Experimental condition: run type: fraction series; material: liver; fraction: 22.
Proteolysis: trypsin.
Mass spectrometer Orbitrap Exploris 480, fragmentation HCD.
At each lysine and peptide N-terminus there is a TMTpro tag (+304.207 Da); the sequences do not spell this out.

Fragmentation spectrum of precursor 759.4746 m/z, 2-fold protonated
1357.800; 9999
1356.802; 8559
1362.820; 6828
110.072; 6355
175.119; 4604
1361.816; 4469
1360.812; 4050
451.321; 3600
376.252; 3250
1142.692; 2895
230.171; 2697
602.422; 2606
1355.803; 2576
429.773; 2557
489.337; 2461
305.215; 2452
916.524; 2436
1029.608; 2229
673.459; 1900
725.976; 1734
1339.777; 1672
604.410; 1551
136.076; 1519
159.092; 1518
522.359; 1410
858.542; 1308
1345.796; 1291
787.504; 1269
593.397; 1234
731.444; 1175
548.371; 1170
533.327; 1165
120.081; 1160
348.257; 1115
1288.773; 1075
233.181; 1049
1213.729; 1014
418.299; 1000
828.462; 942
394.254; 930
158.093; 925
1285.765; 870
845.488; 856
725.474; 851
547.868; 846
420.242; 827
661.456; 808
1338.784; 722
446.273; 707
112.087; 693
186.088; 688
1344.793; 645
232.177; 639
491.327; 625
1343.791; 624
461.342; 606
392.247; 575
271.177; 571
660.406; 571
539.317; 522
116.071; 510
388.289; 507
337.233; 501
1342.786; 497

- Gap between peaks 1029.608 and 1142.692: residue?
  Spacing 113.084 -> leucine or isoleucine (L/I), residue mass 113.084.

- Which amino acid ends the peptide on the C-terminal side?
  It is arginine (R).

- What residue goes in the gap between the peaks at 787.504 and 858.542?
  A difference of 71.038 is observed; it matches alanine (A), residue mass 71.037.

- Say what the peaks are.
  175.119	y1+
446.273	y4+
660.406	y6+
731.444	y7+
845.488	y8+
916.524	y9+
1029.608	y10+
1142.692	y11+
376.252	b1+
489.337	b2+
602.422	b3+
673.459	b4+
787.504	b5+
858.542	b6+
158.093	y1-NH3+
271.177	y2-NH3+
828.462	y8-NH3+
348.257	a1+
461.342	a2+
112.087	immonium R-NH3
305.215	cleaved tag

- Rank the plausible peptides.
  ALLANALTSALR
Estimated probability: 0.99
Other possibilities: none close

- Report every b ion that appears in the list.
  b1, b2, b3, b4, b5 and b6.